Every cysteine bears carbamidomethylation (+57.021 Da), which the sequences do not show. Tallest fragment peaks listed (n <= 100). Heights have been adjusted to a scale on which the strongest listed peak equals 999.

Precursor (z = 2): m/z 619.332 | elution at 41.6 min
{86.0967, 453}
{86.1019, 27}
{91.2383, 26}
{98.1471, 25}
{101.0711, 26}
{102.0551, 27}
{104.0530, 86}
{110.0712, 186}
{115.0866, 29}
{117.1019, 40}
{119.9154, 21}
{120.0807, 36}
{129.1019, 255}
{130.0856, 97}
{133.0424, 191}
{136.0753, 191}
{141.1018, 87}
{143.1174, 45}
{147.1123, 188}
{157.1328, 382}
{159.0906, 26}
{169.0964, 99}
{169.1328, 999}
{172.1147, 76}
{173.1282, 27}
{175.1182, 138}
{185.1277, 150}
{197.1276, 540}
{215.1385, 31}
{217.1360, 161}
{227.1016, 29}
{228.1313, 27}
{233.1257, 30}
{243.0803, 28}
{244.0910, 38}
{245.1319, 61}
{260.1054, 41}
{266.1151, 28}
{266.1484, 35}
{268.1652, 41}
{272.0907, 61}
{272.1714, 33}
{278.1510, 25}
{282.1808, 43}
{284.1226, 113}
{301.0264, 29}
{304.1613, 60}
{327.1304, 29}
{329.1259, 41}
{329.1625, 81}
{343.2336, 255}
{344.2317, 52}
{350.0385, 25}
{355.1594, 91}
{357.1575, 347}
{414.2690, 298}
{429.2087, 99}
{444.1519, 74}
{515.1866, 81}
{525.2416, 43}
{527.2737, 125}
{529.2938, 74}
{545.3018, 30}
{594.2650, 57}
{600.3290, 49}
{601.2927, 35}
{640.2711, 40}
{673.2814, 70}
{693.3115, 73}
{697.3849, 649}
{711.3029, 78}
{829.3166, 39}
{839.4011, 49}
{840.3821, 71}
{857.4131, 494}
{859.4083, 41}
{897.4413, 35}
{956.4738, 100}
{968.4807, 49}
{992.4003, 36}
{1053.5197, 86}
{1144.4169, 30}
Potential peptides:
* ALPVCPADAPVK (confident)
Modifications: only the fixed ones
Formula: C55H92N14O16S
Explained intensity: 53%
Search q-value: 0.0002
Protein: Plastocyanin-like domain-containing protein (NITMOv2_3660, A0A0K2GHG0)
Location: 1217-1228
Residues the ladder does not order: A1-L2, P10-V11
Fragment assignments: 147.1123 -> y1 +K | 343.2336 -> y3 +PV | 414.2690 -> y4 +A | 529.2938 -> y5 +D | 600.3290 -> y6 +A | 697.3849 -> y7 +P | 857.4131 -> y8 +C | 429.2087 -> y8(2+) | 956.4738 -> y9 +V | 1053.5197 -> y10 +P | 527.2737 -> y10(2+) | 185.1277 -> b2 +AL | 282.1808 -> b3 +P | 129.1019 -> y1-H2O | 130.0856 -> y1-NH3 | 839.4011 -> y8-H2O | 840.3821 -> y8-NH3 | 157.1328 -> a2 | 268.1652 -> internal APV | 284.1226 -> internal PAD | 329.1259 -> internal CPA | 355.1594 -> internal PADA | 357.1575 -> internal PVC | 444.1519 -> internal CPAD | 640.2711 -> internal PVCPAD | 86.0967 -> immonium L/I | 133.0424 -> immonium C(cam)

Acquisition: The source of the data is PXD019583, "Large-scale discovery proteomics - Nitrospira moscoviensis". The biological material was derived from Nitrospira moscoviensis. Enzymatic digestion was performed using trypsin. For these measurements the instrument was Q Exactive.